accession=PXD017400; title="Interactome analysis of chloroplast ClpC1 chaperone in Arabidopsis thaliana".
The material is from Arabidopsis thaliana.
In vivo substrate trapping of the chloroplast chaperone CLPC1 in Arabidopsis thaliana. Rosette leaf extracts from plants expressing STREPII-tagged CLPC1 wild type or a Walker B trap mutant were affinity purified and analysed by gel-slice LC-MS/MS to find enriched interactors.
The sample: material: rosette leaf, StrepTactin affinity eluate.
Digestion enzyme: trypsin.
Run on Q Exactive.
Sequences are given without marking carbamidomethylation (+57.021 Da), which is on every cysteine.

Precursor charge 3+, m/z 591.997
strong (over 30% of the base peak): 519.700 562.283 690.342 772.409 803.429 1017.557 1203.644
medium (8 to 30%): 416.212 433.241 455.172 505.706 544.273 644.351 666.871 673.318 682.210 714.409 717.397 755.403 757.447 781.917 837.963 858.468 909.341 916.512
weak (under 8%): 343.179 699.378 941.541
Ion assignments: 416.21 = y4-NH3, 433.24 = y4, 544.27 = y5-H2O, 562.28 = y5, 673.32 = y6-NH3, 690.34 = y6, 755.40 = b13-NH3^2, 772.41 = y13-H2O^2, 803.43 = y7, 837.96 = y14^2, 858.47 = b7, 916.51 = y8, 1017.56 = y9, 1203.64 = y10
Likeliest peptide: VLETKWTLLQEQGTK
Reliability: 99%
Mods: none | Share of listed intensity explained: 77% | Order not shown by the fragments: L2-K5, Q12-K15